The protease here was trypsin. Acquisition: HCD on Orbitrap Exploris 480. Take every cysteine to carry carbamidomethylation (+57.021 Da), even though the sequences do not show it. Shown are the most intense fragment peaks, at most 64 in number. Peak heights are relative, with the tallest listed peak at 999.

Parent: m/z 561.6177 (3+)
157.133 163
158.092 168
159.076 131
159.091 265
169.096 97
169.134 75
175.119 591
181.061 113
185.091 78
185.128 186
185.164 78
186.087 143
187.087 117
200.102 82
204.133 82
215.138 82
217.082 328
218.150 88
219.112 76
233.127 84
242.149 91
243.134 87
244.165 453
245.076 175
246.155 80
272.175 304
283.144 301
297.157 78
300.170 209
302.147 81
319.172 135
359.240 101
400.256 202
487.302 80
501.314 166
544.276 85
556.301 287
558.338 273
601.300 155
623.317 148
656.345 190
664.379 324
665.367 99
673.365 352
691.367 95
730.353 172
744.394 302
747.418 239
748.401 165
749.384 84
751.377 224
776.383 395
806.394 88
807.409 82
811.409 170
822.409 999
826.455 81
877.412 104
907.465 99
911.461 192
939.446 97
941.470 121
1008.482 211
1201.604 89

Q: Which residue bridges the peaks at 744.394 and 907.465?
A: The residue mass of tyrosine (Y) is 163.063, which matches the gap of 163.071.

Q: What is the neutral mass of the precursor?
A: Result 1681.831 Da; calc: (m/z − 1.00728) × 3.

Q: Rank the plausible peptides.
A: RVWNYGYAN(+0.98)AQAIR
Certainty: secure

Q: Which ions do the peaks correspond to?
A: 175.119 is y(1) | 776.383 is b(6) | 673.365 is y(6) | 744.394 is y(7) | 556.301 is b(4) | 558.338 is y(5) | 159.091 is immonium W | 656.345 is y(6)-NH3 | 158.092 is y(1)-NH3 | 359.240 is y(3) | 907.465 is y(8) | 939.446 is b(7) | 487.302 is y(4)

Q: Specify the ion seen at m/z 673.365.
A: The peak at m/z 673.365 is y(6): the last 6 residues (NAQAIR), charge 1+.

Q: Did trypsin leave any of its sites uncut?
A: Yes, 1: after R1.